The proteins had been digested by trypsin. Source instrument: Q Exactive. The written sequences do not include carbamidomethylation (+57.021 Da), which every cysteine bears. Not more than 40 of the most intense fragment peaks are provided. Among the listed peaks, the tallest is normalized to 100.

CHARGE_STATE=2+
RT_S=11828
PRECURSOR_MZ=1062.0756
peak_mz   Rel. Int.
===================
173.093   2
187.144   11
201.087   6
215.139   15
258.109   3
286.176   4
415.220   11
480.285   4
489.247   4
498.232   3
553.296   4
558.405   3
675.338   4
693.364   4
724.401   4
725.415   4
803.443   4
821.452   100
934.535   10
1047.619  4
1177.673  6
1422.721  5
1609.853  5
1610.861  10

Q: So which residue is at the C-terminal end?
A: Lysine [K].

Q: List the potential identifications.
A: TLAEVGFTQEIIPPFFSVK
Conf.: 99%

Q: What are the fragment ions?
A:
  173.093 AE-CO internal
  187.144 a2+
  201.087 AE internal
  215.139 b2+
  258.109 QE internal
  286.176 b3+
  415.220 b4+
  480.285 y4+
  489.247 PPFF internal
  553.296 b6-H2O+
  724.401 y6+
  803.443 y7-H2O+
  821.452 y7+
  934.535 y8+
  1047.619 y9+
  1609.853 y14+

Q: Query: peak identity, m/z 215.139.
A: At m/z 215.139: b2+, corresponding to the first 2 residues (TL), charge 1+.

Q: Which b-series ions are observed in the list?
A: b2, b3 and b4.

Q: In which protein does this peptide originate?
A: Carbamoyl phosphate synthase large chain (carB, P38100), residues 872 to 890.